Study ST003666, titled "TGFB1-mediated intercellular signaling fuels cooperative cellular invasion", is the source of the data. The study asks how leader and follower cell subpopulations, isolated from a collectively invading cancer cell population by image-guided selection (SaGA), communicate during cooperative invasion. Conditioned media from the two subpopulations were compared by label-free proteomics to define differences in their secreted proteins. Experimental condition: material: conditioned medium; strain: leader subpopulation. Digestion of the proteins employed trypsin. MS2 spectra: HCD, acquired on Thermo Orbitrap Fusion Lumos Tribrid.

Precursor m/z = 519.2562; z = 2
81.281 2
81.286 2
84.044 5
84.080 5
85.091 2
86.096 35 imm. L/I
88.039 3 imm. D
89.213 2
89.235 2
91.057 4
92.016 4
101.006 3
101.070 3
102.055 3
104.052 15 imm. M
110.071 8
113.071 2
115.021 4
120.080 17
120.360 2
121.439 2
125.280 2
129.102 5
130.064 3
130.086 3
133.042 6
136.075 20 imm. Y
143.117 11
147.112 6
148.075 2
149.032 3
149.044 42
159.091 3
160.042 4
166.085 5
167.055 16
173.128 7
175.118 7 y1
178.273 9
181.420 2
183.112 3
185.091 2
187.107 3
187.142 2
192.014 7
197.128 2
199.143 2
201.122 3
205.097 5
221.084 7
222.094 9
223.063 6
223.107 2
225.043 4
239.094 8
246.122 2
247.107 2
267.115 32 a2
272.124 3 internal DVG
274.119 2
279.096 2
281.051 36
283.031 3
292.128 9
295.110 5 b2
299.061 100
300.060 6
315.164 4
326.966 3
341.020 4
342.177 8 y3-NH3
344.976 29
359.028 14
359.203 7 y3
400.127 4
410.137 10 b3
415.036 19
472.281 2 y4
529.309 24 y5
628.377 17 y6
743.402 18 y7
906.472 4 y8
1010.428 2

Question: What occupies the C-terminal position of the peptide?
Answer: Arginine, symbol R.

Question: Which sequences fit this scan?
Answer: MYDVGLPSR - 0.99

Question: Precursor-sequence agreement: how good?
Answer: Theoretical m/z = 519.2579, thus error = -3.2 ppm.

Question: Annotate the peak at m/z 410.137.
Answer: The signal at m/z 410.137 corresponds to b3, namely the first 3 residues (MYD), charge 1+.